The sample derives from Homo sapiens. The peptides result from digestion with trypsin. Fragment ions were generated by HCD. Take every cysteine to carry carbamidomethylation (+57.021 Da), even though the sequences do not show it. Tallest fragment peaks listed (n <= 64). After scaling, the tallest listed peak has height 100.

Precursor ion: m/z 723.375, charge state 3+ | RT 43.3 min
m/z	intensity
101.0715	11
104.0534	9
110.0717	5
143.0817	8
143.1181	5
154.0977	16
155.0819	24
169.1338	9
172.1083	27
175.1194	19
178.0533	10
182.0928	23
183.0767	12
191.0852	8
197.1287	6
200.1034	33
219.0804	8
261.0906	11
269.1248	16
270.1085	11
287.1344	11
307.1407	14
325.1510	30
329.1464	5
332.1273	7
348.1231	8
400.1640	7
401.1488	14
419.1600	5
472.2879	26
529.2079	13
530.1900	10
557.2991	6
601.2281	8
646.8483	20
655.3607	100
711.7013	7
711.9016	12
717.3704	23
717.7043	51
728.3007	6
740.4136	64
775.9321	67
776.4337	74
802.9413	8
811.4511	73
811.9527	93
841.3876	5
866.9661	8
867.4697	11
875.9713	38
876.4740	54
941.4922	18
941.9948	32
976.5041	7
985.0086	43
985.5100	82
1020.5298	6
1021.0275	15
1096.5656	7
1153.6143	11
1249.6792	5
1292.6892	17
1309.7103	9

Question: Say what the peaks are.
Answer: a1 101.07, immonium M 104.05, immonium H 110.07, internal AA 143.08, internal PV-CO 169.13, a2 172.11, y1 175.12, b2-H2O 182.09, b2-NH3 183.08, internal SM-CO 191.09, internal PV 197.13, b2 200.10, internal SM 219.08, internal ME 261.09, b3-H2O 269.12, b3-NH3 270.11, b3 287.13, internal EAAG 329.15, internal MEA 332.13, internal SME 348.12, b4-H2O 400.16, b4-NH3 401.15, internal ASME 419.16, y4 472.29, b5-H2O 529.21, b5-NH3 530.19, y10^2+ 557.30, b6-NH3 601.23, y12-NH3^2+ 646.85, y12^2+ 655.36, y13^2+ 711.90, prec-H2O^3+ 717.37, prec-NH3^3+ 717.70, b8-H2O 728.30, y14^2+ 740.41, y15^2+ 775.93, y15^2+ isotope 776.43, y16-NH3^2+ 802.94, y16^2+ 811.45, y16^2+ isotope 811.95, b9-H2O 841.39, y17-H2O^2+ 866.97, y17-H2O^2+ isotope 867.47, y17^2+ 875.97, y17^2+ isotope 876.47, y18^2+ 941.49, y18^2+ isotope 941.99, y19-NH3^2+ 976.50, y19^2+ 985.01, y19^2+ isotope 985.51, y20^2+ 1020.53, y20^2+ isotope 1021.03, y10-NH3 1096.57, y12-NH3 1292.69, y12 1309.71

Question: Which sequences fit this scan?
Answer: QASMEAAGIPVSFGGHRPLSR
Reliability: 99%
Runners-up: nothing close

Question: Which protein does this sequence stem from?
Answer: Histone deacetylase 4 (HDAC4, P56524), residues 609 to 629.